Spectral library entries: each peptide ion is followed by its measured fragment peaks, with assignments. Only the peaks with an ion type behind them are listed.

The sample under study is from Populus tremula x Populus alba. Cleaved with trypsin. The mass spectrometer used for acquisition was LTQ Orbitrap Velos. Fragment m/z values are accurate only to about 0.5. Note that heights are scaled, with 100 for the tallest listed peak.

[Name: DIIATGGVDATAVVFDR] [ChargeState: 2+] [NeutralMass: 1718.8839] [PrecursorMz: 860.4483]
    {413.2, 18} (b4)
    {437.2, 48} (y3)
    {536.3, 100} (y4)
    {537.3, 21} (y4 13C)
    {571.3, 25} (b6)
    {600.4, 22} (a7)
    {635.3, 38} (y5)
    {706.5, 56} (y6)
    {709.4, 48} (b8-H2O)
    {878.5, 30} (y8)
    {993.6, 97} (y9)
    {994.7, 26} (y9 13C)
    {1149.8, 17} (y11)
    {1184.7, 31} (b13)
    {1185.8, 20} (b13 13C)
    {1206.6, 62} (y12)
    {1207.8, 23} (y12 13C)
    {1283.7, 39} (b14)
    {1307.7, 70} (y13)
    {1308.7, 31} (y13 13C)
    {1360.8, 11} (y14-H2O)
    {1361.7, 11} (y14-NH3)
    {1378.6, 7} (y14)
$$$$
Conf.: 99%

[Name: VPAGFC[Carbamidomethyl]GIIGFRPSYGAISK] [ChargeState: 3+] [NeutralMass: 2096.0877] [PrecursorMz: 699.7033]
    {197.1, 4} (b2)
    {234.1, 7} (y2)
    {268.2, 10} (b3)
    {325.1, 7} (b4)
    {472.4, 34} (b5)
    {638.5, 31} (y6)
    {667.1, 88} (y19³⁺)
    {813.8, 37} (y15²⁺)
    {822.4, 15} (y8)
    {915.8, 100} (y17²⁺)
    {932.5, 18} (b18²⁺)
    {951.4, 70} (y18²⁺)
    {999.7, 27} (y19²⁺)
    {1125.8, 6} (y10)
    {1275.7, 6} (b12)
$$$$
Conf.: 99%

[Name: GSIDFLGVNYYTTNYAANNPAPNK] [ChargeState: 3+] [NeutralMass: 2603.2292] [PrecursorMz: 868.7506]
    {317.2, 15} (b6²⁺)
    {358.2, 38} (y3)
    {502.2, 12} (b5-H2O)
    {520.3, 14} (b5)
    {526.4, 64} (y5)
    {633.3, 66} (b6)
    {640.4, 60} (y6)
    {754.6, 46} (y7)
    {789.4, 94} (b8)
    {825.5, 100} (y8)
    {896.5, 96} (y9)
    {897.7, 33} (y9 13C)
    {986.7, 74} (y18²⁺)
    {1041.5, 34} (y10-H2O)
    {1043.0, 43} (y19²⁺)
    {1173.7, 24} (y11)
    {1229.7, 28} (b11 or b23²⁺)
    {1230.5, 26} (y22²⁺)
    {1375.8, 14} (y13)
$$$$
Conf.: 99%